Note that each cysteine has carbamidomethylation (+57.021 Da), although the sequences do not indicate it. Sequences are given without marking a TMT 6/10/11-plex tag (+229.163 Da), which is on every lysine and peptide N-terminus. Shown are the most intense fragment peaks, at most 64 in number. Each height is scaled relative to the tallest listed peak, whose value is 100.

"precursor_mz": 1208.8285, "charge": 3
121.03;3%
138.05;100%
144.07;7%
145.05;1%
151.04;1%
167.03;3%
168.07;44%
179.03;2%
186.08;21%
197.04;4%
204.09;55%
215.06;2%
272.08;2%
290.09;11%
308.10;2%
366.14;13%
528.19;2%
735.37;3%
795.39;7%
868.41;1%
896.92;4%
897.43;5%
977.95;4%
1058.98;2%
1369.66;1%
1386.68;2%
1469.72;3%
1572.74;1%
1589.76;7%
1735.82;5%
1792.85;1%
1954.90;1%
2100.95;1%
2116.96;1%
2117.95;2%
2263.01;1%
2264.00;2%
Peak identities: none
Peptide call: unidentified

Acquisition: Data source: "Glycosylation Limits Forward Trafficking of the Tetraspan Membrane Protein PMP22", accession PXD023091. Derived from Homo sapiens. The study asks how N-glycosylation and ER quality control factors limit plasma membrane trafficking of PMP22 and its Charcot-Marie-Tooth disease variants. Myc-tagged wild type, glycosylation-deficient N41Q and unstable L16P PMP22 were expressed in HEK293 cells and co-immunoprecipitated with anti-myc beads; interacting proteins were quantified by TMT 6-plex against mock (untagged) controls. The peptides result from digestion with trypsin. MS2 fragmentation method: HCD.